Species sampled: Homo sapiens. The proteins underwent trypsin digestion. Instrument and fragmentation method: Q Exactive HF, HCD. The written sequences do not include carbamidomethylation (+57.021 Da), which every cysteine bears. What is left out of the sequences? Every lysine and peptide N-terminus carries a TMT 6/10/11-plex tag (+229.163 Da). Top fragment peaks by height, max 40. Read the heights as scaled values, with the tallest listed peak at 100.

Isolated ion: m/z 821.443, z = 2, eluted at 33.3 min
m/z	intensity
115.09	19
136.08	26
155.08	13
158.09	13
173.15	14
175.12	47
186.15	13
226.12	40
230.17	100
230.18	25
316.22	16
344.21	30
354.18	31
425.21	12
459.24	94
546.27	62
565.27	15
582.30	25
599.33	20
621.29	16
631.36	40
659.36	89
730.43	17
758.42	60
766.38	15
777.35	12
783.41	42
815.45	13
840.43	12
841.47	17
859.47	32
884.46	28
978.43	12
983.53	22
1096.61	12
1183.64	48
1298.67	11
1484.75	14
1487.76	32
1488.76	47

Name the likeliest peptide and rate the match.
#1 NDSLVTPSPQQAR 0.99

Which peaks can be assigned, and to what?
mz,ion
158.09,y1-NH3
175.12,y1
226.12,internal PQ
230.17,tag ion
316.22,a1
344.21,b1
354.18,internal PQQ
425.21,internal PQQA
459.24,b2
546.27,b3
582.30,y5-NH3
599.33,y5
631.36,a4
659.36,b4
730.43,a5
758.42,b5
766.38,y7-NH3
783.41,y7
841.47,b6-H2O
859.47,b6
884.46,y8
983.53,y9
1096.61,y10
1183.64,y11
1298.67,y12

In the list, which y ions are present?
y1, y5, y7, y8, y9, y10, y11 and y12.

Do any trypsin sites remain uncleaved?
It has none.

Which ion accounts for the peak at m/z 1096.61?
m/z 1096.61 represents y10, namely the last 10 residues (LVTPSPQQAR), charge 1+.

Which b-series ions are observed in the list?
b1, b2, b3, b4, b5 and b6.